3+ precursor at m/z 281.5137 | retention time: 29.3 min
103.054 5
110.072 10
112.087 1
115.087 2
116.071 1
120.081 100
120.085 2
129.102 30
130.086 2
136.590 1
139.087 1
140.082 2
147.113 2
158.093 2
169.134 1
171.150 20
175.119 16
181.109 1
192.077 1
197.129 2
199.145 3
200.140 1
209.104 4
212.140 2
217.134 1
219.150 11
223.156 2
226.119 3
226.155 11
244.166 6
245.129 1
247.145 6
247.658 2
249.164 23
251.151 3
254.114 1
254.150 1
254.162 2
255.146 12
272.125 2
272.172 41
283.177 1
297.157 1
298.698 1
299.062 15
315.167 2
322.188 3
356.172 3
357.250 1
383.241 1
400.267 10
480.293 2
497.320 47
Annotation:
mz,ion
112.087,immonium R-NH3
120.081,immonium F
136.590,y2(2+)
158.093,y1-NH3
169.134,internal VP-CO
171.150,internal VV-CO
175.119,y1
197.129,internal VP
199.145,internal VV
219.150,a2
226.155,internal PK
247.145,b2
249.164,y4(2+)
254.162,y2-H2O
255.146,y2-NH3
272.172,y2
298.698,y5(2+)
383.241,y3-NH3
400.267,y3
480.293,y4-NH3
497.320,y4
Match: FVVPKPR [99%]
Modified residues: none; Mass error: +2.2 ppm; Matched intensity: 73%; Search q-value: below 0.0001; Measured neutral mass: 841.519 Da; Residues whose order the peaks leave open: F1-V2

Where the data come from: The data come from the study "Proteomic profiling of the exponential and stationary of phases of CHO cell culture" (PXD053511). Sample from Cricetulus griseus. Sample conditions: strain: CHO-K1GS (non-antibody producing); material: cell pellet; medium: CD FortiCHO with 4 mM L-glutamine; treatment: cycloheximide before harvest; dose: 100 µg/ml for 5 min; time: 96 h (exponential phase). The digestion used trypsin. The measurements used Orbitrap Eclipse as the mass spectrometer and HCD for fragmentation.